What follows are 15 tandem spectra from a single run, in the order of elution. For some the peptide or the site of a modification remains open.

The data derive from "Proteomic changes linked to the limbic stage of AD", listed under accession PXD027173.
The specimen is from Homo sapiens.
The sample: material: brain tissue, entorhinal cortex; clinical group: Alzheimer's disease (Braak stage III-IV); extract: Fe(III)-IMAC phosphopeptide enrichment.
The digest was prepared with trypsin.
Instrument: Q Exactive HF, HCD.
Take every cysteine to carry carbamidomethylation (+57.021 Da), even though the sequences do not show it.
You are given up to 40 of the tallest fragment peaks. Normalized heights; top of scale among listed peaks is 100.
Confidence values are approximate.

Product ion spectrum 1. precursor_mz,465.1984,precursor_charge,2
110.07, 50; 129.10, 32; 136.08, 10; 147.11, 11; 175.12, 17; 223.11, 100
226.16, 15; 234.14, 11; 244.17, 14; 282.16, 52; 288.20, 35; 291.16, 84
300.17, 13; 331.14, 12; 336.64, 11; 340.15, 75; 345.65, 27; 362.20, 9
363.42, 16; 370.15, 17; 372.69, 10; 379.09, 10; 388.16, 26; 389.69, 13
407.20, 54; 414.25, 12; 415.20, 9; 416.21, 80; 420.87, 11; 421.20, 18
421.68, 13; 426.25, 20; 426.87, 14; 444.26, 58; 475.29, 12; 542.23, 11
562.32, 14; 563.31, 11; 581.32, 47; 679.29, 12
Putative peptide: SYHS[Phospho]SLR 65%; or SYHSS[Phospho]LR 30%
The fragments leave the site open.
Observed mass: 928.382 Da
Peak identities for the first candidate: a2 223.11; y5-H3PO4++ 291.16; p-H3PO4++ 416.21; y5++ 340.15; y4-H3PO4 444.26; imm H 110.07; y5-H3PO4 581.32; y2 288.20; b3 388.16; b3-H2O 370.15; y1 175.12; y6++ 421.68; y5-H2O++ 331.14; y5 679.29; y4 542.23; imm Y 136.08; y6-H3PO4++ 372.69

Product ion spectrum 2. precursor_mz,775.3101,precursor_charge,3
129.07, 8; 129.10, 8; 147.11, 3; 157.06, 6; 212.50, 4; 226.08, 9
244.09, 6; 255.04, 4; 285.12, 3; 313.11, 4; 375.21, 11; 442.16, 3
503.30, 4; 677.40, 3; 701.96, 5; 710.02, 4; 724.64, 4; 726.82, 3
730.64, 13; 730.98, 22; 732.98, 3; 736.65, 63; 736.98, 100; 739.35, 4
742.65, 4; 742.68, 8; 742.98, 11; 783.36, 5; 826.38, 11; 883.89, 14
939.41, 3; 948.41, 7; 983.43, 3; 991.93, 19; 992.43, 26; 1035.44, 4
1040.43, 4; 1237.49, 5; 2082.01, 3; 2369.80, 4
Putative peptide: SS[Phospho]SSEDSSSDEEEEQKKPMK 50%; or S[Phospho]SSSEDSSSDEEEEQKKPMK 40%
The fragments leave the site open.
Observed mass: 2322.908 Da
Peak identities for the first candidate: y17++ M+1 992.43; y17++ 991.93; y15++ 883.89; y14++ 826.38; p-H3PO4+++ M+1 742.98; y3 375.21; y1-H2O 129.10; y16++ 948.41; b2-H3PO4 157.06; b3-H3PO4 244.09; y12++ 739.35; p-H3PO4+++ 742.65; y4 503.30; b2 255.04; y18++ 1035.44; y16-H2O++ 939.41; y1 147.11

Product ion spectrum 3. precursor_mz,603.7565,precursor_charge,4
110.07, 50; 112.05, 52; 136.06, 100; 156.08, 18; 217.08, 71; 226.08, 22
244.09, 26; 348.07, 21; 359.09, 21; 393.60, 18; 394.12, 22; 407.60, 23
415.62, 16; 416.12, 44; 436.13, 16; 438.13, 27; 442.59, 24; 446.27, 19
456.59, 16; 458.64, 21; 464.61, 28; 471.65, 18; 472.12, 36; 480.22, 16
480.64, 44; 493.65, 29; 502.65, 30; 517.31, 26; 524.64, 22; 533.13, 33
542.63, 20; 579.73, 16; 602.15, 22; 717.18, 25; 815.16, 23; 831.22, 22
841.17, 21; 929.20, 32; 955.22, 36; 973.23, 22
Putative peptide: HS[Phospho]DSGSDSKHDATASSSSAAATVR 15%; or HSDSGSDSKHDATASSSS[Phospho]AAATVR 10%; or HSDSGSDSKHDATASSS[Phospho]SAAATVR 5%
The fragments leave the site open.
Observed mass: 2410.997 Da
Peak identities for the first candidate: imm H 110.07; y5 517.31; y4 446.27

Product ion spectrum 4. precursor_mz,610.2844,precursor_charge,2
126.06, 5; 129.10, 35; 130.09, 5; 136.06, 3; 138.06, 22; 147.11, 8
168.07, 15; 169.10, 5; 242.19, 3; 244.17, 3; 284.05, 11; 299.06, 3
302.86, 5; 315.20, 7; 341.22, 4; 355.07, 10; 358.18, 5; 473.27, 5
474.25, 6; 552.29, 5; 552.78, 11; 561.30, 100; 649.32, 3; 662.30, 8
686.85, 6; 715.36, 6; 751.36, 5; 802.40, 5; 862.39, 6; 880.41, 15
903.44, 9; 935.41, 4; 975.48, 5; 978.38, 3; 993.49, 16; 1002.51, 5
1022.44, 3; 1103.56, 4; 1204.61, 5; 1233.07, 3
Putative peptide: KLEYDS[Phospho]GSLK 60%; or KLEYDSGS[Phospho]LK 40%
The fragments leave the site open.
Observed mass: 1218.554 Da
Peak identities for the first candidate: p-H3PO4++ 561.30; y1-H2O 129.10; y9-H3PO4 993.49; y8-H3PO4 880.41; y1 147.11; b8-H3PO4 862.39; y7-H3PO4 751.36; y5-H3PO4 473.27; b9-H3PO4 975.48; y1-NH3 130.09; b5 649.32; y8 978.38; b2 242.19

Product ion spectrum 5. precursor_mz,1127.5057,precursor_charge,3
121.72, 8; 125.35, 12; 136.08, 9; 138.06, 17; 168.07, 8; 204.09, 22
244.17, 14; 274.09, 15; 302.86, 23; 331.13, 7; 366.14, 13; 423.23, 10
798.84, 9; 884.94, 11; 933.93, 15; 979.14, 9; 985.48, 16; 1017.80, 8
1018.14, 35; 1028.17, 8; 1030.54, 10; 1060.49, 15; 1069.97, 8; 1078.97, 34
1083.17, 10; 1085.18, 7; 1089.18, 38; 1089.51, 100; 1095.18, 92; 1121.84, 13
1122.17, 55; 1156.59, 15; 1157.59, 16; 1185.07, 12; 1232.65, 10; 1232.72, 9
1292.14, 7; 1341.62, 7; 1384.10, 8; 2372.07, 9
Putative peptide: SDGAPASDSKPGSSEAAPSSKET[Phospho]PAATEAPSSTPK 30%; or SDGAPASDSKPGSSEAAPSS[Phospho]KETPAATEAPSSTPK 5%; or SDGAPASDSKPGSSEAAPS[Phospho]SKETPAATEAPSSTPK 5%
The fragments leave the site open.
Observed mass: 3379.495 Da
Peak identities for the first candidate: y12 M+1 1157.59; y21-NH3++ 1060.49; y12 1156.59; y2 244.17; p-NH3+++ 1121.84; b4 331.13

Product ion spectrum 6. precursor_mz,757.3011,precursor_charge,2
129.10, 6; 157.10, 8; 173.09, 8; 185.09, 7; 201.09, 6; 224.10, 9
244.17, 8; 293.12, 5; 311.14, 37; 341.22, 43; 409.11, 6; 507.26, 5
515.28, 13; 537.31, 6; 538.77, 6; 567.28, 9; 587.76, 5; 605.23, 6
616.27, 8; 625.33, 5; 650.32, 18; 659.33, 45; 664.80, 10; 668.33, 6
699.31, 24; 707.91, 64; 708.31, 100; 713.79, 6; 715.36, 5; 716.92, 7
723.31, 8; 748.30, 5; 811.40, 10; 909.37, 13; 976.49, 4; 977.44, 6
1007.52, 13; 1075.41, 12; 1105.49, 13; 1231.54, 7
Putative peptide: SPGS[Phospho]PVGEGTGS[Phospho]PPK 85%; or SPGS[Phospho]PVGEGT[Phospho]GSPPK 10%
The fragments leave the site open.
Observed mass: 1512.588 Da
Peak identities for the first candidate: p-H3PO4++ 708.31; y3 341.22; b4-H3PO4 311.14; y11-H3PO4 1007.52; y11 1105.49; y9 909.37; b12-H3PO4 1075.41; y14-H3PO4++ 664.80; y9-H3PO4 811.40; b3-H2O 224.10; y7 723.31; y2 244.17; a2 157.10; y13-H3PO4++ 616.27; y13-H3PO4 1231.54; b2 185.09; y1-H2O 129.10; b6 605.23; b4 409.11; y14++ 713.79; b6-H3PO4 507.26; y7-H3PO4 625.33; y12-H3PO4++ 587.76; p-H2O++ 748.30

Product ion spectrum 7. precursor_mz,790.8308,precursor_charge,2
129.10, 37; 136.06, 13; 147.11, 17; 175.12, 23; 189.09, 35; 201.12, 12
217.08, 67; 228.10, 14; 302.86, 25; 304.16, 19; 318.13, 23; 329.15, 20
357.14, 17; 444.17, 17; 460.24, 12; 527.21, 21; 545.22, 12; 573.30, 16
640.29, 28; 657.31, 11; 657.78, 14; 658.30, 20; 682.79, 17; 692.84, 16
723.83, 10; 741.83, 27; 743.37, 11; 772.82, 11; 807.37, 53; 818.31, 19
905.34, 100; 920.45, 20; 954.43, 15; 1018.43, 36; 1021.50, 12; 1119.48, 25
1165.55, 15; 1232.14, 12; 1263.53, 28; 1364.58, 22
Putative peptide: SETGSTISM[Oxidation]SS[Phospho]LER 60%; or SETGSTISM[Oxidation]S[Phospho]SLER 35%
The fragments leave the site open.
Observed mass: 1579.647 Da
Peak identities for the first candidate: y7 905.34; b2 217.08; y7-H3PO4 807.37; y8 1018.43; a2 189.09; y11 1263.53; y9 1119.48; b3 318.13; y1 175.12; y12 1364.58; b7-H2O 658.30; y8-H3PO4 920.45; y2 304.16; y6 818.31; b4-H2O 357.14; b5-H2O 444.17; y12++ 682.79; y5-H3PO4 573.30; y8-CH4SO 954.43; y11-H3PO4 1165.55; y9-H3PO4 1021.50; b6-H2O 545.22; internal IS 201.12

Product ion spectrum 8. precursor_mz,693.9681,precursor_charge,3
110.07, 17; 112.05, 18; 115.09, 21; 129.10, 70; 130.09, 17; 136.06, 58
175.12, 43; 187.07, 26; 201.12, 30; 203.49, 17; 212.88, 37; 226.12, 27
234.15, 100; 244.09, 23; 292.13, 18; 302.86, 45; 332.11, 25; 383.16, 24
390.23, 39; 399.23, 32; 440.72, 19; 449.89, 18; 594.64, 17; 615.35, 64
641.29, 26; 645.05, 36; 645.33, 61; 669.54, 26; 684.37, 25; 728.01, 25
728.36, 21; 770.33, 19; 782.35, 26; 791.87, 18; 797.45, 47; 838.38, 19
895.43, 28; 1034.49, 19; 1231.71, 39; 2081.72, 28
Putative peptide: QPSSPSGEGDGGELS[Phospho]PQGVSK 90%
Observed mass: 2078.882 Da
Peak identities: y2 234.15; y1-H2O 129.10; y6 615.35; y8-H3PO4 797.45; y4 390.23; y8-H3PO4++ 399.23; y8 895.43; b2 226.12; y7 782.35; b7 641.29; y7-H3PO4 684.37; b4-NH3 383.16; internal GEG 244.09; b8 770.33; y17-H3PO4++ 791.87; y1-NH3 130.09

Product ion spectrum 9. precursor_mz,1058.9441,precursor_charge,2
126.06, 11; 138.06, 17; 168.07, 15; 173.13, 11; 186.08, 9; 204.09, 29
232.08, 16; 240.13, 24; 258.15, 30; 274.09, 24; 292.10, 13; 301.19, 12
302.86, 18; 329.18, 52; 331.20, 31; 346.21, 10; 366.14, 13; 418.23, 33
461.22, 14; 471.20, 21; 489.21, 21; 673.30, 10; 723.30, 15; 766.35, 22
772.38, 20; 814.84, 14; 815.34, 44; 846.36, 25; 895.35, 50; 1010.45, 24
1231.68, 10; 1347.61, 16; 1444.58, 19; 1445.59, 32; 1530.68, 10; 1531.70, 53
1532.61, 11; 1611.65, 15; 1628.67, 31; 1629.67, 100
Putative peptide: GSLACPSPTCFS[Phospho]PQESPSK 90%
Observed mass: 2115.874 Da
Peak identities: b4 329.18; y4 418.23; y12 M+1 1445.59; y14 1628.67; y3 331.20; b3 258.15; b3-H2O 240.13; b5-H2O 471.20; b5 489.21; y7 772.38; y12 1444.58; y14-NH3 1611.65; a5 461.22; y14++ 814.84; a4 301.19; b7 673.30; y14-H3PO4 1530.68

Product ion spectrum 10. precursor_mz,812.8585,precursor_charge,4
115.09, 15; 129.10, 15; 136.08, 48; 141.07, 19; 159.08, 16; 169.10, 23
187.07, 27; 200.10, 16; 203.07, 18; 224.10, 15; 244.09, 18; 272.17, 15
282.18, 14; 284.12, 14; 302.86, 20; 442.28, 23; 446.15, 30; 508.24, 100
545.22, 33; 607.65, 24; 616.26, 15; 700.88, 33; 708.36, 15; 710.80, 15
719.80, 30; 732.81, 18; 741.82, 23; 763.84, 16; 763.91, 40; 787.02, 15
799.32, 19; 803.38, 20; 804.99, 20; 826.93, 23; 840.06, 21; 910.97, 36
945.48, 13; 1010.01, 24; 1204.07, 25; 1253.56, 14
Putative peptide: DSDQVAQSDGEES[Phospho]PAAEEQLLGEHIKEEK 90%
Observed mass: 3247.405 Da
Peak identities: y16++ 910.97; b5 545.22; b4 446.15; y22-H3PO4++ 1204.07; y16+++ 607.65; y18-H3PO4++ 1010.01; y14++ 826.93; b2 203.07; b6 616.26; y1-H2O 129.10; y17-H3PO4++ 945.48

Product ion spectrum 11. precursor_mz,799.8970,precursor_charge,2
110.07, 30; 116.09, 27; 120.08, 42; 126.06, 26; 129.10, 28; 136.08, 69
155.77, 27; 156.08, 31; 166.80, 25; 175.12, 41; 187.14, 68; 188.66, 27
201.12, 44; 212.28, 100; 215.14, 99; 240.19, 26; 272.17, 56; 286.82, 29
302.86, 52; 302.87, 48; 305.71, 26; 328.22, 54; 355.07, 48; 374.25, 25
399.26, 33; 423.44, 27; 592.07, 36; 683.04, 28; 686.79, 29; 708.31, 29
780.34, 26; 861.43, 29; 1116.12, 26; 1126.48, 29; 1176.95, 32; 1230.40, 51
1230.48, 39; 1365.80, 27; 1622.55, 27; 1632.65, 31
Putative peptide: TILALEYSS[Phospho]PATPR 60%; or TILALEYSSPAT[Phospho]PR 15%; or TILALEYS[Phospho]SPATPR 10%; or TILALEY[Phospho]SSPATPR 5%
The fragments leave the site open.
Observed mass: 1597.779 Da
Peak identities for the first candidate: b2 215.14; imm Y 136.08; a2 187.14; y2 272.17; b3 328.22; y1 175.12; b4 399.26; y6 708.31

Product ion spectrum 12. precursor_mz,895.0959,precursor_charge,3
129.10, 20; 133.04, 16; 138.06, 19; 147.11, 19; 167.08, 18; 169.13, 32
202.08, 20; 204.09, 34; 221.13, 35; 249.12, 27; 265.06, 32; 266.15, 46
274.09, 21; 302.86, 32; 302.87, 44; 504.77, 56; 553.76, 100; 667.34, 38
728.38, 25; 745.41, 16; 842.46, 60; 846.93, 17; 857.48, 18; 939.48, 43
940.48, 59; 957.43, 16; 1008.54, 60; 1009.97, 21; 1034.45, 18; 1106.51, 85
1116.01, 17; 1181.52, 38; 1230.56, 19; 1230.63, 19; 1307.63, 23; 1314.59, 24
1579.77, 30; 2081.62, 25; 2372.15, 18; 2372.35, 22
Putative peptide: SNSPPALGPEACPVSLPS[Phospho]PPEASTLK 90%
Observed mass: 2682.266 Da
Peak identities: y10++ 553.76; y10 1106.51; y8 842.46; y10-H3PO4 1008.54; y10-H3PO4++ 504.77; internal PPA 266.15; b7 667.34; b12 1181.52; internal PS[Phospho] 265.06; b2 202.08; y1-H2O 129.10; y1 147.11; imm C(cam) 133.04; y7 745.41

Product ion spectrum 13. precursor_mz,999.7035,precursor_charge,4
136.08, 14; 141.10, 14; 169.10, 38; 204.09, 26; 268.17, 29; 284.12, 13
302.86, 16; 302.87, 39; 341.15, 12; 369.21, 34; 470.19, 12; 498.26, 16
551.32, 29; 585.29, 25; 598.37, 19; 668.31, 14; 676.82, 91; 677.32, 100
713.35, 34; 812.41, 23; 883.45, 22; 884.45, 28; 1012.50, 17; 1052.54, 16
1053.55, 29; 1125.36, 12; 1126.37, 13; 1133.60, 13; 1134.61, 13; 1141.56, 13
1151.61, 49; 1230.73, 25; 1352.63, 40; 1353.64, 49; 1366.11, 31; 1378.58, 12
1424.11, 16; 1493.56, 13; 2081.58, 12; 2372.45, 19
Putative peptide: GPSPLVTMTPAVPAVT[Phospho]PVDEESSDGEPDQEAVQSSTYK 55%; or GPSPLVTMTPAVPAVTPVDEES[Phospho]SDGEPDQEAVQSSTYK 15%; or GPSPLVTMTPAVPAVTPVDEESS[Phospho]DGEPDQEAVQSSTYK 15%
The fragments leave the site open.
Observed mass: 3994.785 Da
Peak identities for the first candidate: y12++ M+1 677.32; y12++ 676.82; y12 M+1 1353.64; b12 1151.61; y12 1352.63; internal PA 169.10; internal TPAV 369.21; y6 713.35; b6 551.32; internal PAV 268.17; b9 884.45; y5 585.29; y7 812.41; y8 883.45; y9 1012.50; y4 498.26; b11 1052.54; internal PA-CO 141.10; y12-NH3++ 668.31; imm Y 136.08; internal GEP 284.12; b12-H2O M+1 1134.61; b12-H2O 1133.60; internal PDQ 341.15; internal EPDQ 470.19

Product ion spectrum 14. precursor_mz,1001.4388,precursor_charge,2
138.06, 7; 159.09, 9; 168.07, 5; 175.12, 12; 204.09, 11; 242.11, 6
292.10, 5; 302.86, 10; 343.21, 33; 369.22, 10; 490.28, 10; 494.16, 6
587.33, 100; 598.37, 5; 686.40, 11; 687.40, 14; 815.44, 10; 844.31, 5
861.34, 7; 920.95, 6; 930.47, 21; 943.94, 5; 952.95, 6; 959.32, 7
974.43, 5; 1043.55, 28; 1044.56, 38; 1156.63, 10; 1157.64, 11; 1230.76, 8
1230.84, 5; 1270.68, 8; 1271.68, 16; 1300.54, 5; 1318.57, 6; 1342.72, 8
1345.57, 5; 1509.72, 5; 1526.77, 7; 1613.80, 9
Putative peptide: GSM[Oxidation]SDS[Phospho]ANILDEVPFPAR 90%; or GSM[Oxidation]S[Phospho]DSANILDEVPFPAR 5%
The fragments leave the site open.
Observed mass: 2000.863 Da
Peak identities for the first candidate: y5 587.33; y3 343.21; y9 1043.55; y8 930.47; y1 175.12; y10 M+1 1157.64; y6 686.40; y4 490.28; y7 815.44; y10 1156.63; y11 1270.68; b9-H3PO4 861.34; b9 959.32; b5 494.16; b10-H3PO4 974.43; b3 292.10

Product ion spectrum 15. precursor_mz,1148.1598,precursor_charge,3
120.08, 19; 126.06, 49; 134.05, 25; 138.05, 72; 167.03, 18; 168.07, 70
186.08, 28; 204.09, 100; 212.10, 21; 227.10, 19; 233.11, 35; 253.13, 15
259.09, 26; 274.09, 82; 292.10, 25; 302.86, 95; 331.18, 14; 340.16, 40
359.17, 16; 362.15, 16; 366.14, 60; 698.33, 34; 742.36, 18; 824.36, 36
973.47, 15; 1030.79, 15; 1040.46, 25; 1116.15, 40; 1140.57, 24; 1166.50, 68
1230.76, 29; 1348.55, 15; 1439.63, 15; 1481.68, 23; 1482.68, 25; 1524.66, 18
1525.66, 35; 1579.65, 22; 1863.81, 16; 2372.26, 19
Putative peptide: LYQSAGGM[Oxidation]PGGMPGGFPGGGAPPSGGASSGPT[Phospho]IEEVD 25%; or LYQSAGGM[Oxidation]PGGMPGGFPGGGAPPSGGASS[Phospho]GPTIEEVD 15%; or LYQSAGGM[Oxidation]PGGMPGGFPGGGAPPSGGAS[Phospho]SGPTIEEVD 15%
The fragments leave the site open.
Observed mass: 3441.458 Da
Peak identities for the first candidate: b12 1166.50; internal PGGGA 340.16; b8 824.36; y2 233.11; y1 134.05; y16-H3PO4 M+1 1482.68; y16-H3PO4 1481.68; y16 1579.65; internal PGG 212.10; imm F 120.08; b16 1524.66; internal PGGF 359.17; b21 1863.81; y3 362.15